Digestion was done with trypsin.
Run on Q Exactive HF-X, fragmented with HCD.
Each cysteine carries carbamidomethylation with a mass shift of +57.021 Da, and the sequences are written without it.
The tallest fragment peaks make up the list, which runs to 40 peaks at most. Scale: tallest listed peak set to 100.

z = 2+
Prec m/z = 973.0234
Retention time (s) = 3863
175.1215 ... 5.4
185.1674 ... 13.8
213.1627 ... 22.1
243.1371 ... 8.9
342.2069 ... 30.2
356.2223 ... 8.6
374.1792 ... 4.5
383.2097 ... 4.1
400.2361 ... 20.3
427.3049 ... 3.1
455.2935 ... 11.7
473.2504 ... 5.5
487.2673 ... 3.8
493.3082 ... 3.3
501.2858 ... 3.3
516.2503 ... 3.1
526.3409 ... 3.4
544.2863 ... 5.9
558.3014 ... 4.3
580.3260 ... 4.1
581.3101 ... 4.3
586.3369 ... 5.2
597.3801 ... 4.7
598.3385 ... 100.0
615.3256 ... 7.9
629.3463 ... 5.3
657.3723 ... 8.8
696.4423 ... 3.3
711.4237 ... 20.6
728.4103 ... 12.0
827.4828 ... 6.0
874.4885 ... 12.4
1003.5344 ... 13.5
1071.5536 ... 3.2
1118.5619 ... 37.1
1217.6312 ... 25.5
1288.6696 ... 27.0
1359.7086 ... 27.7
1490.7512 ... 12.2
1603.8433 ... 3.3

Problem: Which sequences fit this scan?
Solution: VLELMAAVDEYIPTPQR
Chance of being right: 0.99

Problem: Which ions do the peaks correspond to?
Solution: 175.1215 -> y1+, 185.1674 -> a2+, 213.1627 -> b2+, 243.1371 -> int(LE), 342.2069 -> b3+, 356.2223 -> int(LEL), 374.1792 -> int(ELM), 383.2097 -> y3-NH3+, 400.2361 -> y3+, 455.2935 -> b4+, 487.2673 -> int(LELM), 501.2858 -> y4+, 580.3260 -> y5-H2O+, 581.3101 -> y5-NH3+, 586.3369 -> b5+, 598.3385 -> y5+, 657.3723 -> b6+, 711.4237 -> y6+, 728.4103 -> b7+, 827.4828 -> b8+, 874.4885 -> y7+, 1003.5344 -> y8+, 1071.5536 -> b10+, 1118.5619 -> y9+, 1217.6312 -> y10+, 1288.6696 -> y11+, 1359.7086 -> y12+, 1490.7512 -> y13+, 1603.8433 -> y14+

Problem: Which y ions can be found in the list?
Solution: y1, y3, y4, y5, y6, y7, y8, y9, y10, y11, y12, y13 and y14.

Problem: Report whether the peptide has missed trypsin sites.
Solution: No missed cleavages.